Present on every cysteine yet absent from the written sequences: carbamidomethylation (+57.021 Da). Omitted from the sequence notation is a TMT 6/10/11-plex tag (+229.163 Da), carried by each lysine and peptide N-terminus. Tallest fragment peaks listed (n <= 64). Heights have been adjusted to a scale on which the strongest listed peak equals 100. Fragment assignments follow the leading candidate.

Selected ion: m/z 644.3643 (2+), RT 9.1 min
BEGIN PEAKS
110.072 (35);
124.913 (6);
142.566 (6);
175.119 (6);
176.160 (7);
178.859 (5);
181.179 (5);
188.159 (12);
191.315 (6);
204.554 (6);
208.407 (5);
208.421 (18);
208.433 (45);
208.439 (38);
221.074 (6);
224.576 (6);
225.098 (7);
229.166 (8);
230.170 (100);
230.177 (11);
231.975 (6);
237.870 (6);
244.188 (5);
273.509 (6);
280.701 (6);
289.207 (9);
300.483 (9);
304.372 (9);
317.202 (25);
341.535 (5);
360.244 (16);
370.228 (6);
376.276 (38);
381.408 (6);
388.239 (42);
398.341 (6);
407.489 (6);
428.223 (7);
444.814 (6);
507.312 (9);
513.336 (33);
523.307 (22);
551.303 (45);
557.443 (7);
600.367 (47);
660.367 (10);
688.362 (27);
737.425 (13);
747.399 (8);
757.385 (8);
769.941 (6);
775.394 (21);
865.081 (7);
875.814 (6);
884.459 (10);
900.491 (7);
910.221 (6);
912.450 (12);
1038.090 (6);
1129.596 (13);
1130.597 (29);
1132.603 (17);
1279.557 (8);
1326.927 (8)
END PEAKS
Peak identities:
ion	m/z
y1	376.28
y2	513.34
y3	600.37
y4	737.43
y5	900.49
b1	317.20
b2	388.24
b3	551.30
b4	688.36
b5	775.39
b6	912.45
b2-H2O	370.23
b5-H2O	757.39
a1	289.21
a2	360.24
a3	523.31
a4	660.37
a5	747.40
a6	884.46
internal HS	225.10
Imm-H	110.07
intact tag	230.17
Leading candidate: SAYHSHK
P(correct): 99%
Elemental formula: C52[13C]8H92N14[15N]2O15
Calculated mass: 1286.7137 Da
Precursor error: +0.3 ppm
Backbone bonds with an ion: 6 of 6
Taxon: Homo sapiens
Neutral mass: 1286.714 Da

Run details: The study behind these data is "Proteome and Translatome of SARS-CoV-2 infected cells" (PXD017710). The sample under study is from Homo sapiens. Experimental condition: run type: fraction series; material: cells; fraction: 7. The sample was digested using trypsin. The measurements used Q Exactive HF as the mass spectrometer and HCD for fragmentation.